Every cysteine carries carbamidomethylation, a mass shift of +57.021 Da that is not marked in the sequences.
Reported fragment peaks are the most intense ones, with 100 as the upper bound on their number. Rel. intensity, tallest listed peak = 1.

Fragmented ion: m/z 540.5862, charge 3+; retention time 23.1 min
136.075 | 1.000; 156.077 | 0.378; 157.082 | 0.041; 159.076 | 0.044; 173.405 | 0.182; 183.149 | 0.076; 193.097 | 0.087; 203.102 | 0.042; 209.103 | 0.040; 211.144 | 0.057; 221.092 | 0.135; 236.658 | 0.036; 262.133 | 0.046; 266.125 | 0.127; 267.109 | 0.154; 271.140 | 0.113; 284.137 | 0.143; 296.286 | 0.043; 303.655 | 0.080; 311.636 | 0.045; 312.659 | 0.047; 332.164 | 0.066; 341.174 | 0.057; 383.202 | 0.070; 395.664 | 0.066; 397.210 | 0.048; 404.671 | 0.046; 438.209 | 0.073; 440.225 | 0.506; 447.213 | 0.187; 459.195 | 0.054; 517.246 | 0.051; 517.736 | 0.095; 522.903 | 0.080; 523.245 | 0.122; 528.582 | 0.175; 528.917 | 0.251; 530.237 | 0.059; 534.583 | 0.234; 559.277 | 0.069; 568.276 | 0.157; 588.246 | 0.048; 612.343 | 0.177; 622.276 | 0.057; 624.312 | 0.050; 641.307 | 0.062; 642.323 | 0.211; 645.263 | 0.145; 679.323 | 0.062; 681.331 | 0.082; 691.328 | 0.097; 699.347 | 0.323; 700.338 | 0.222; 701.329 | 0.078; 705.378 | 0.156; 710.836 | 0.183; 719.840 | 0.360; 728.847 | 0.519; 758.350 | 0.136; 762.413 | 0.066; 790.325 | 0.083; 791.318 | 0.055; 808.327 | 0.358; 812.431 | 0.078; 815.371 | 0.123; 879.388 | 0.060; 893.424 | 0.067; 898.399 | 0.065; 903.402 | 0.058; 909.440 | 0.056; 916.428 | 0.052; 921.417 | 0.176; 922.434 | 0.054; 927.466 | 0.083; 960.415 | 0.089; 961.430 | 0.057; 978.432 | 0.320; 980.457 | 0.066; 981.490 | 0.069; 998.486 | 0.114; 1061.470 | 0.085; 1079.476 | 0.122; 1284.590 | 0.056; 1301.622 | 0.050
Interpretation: YGTYHADLGTTGVQH - confident, 99%
Modifications: none | Molecular formula: C71H102N20O24 | Monoisotopic mass: 1618.7376 Da | Share of listed intensity explained: 67% | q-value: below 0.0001 | From protein: Glutamyl-tRNA(Gln) amidotransferase subunit A (gatA2, A0A0D8FT49) | Protein's organism: Ferrimicrobium acidiphilum
Matched peaks: 136.075 immonium Y; 728.847 y14^2; 440.225 y4; 156.077 y1; 719.840 y14-18^2; 808.327 b7; 699.347 y7; 978.432 b9; 534.583 precursor-18^3; 700.338 y13^2; 642.323 y6; 921.417 b8; 568.276 y11^2; 267.109 y2-17; 284.137 y2; 221.092 b2; 266.125 y2-18; 1079.476 b10; 998.486 y10; 271.140 y5^2; 691.328 y13-18^2; 960.415 b9-18; 193.097 a2; 1061.470 b10-18; 927.466 y9; 790.325 b7-18; 681.331 y7-18; 812.431 y8; 383.202 y3; 559.277 y11-18^2; 893.424 a8; 395.664 b7-18^2; 641.307 y12-17^2; 903.402 b8-18; 341.174 y7-18^2; 909.440 y9-18; 624.312 y6-18; 312.659 y6-18^2; 404.671 b7^2; 262.133 y5-18^2; 311.636 b5^2; 159.076 internal GT; 203.102 internal TT; 209.103 internal HA

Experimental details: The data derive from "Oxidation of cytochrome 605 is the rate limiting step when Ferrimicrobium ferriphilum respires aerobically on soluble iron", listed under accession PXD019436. Organism: Ferrimicrobium acidiphilum DSM 19497. Sample details: strain: DSM 19497; material: cells. Proteins were proteolysed with trypsin. Recorded with HCD fragmentation (instrument: Orbitrap Fusion).